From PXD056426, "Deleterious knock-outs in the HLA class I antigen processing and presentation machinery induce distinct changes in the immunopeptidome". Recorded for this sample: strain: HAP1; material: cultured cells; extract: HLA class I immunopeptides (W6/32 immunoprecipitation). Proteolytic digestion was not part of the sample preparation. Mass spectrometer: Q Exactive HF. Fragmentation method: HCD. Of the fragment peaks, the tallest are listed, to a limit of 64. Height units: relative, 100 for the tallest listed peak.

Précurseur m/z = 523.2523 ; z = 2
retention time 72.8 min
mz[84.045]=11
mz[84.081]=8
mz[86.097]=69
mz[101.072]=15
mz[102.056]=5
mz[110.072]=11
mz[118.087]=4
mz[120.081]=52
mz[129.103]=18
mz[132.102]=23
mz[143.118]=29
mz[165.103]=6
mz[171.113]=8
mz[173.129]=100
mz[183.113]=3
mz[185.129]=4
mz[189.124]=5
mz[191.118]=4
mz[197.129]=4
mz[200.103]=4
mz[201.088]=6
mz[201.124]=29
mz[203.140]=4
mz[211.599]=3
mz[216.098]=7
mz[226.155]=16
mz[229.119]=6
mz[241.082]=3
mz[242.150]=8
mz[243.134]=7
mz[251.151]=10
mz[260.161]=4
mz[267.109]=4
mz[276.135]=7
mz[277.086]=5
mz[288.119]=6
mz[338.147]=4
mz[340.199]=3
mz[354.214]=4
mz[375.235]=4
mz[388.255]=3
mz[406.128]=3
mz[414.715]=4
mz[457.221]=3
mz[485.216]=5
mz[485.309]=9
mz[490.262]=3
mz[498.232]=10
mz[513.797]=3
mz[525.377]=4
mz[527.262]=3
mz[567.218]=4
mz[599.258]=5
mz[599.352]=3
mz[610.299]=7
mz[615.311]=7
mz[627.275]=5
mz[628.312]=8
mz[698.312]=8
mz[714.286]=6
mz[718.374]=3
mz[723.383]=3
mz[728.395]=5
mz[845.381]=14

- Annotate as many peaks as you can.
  [(173.129, "a2"), (86.097, "Imm-L/I"), (120.081, "Imm-F"), (201.124, "b2"), (132.102, "y1"), (845.381, "y7"), (84.045, "Imm-E-H2O"), (110.072, "Imm-H"), (498.232, "y4"), (698.312, "y6"), (201.088, "int AE"), (229.119, "y2-H2O"), (102.056, "Imm-E"), (485.216, "int FAEH"), (627.275, "y5"), (267.109, "int EH"), (338.147, "int AEH"), (183.113, "b2-H2O")]

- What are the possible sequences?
  SLFAEHNDL
Est. probability: 99%

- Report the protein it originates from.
  Eukaryotic translation initiation factor 2 subunit 3B (EIF2S3B, Q2VIR3), residues 320 to 328 (other genes whose proteins hold it: 1).

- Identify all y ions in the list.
  y1, y4, y5, y6 and y7.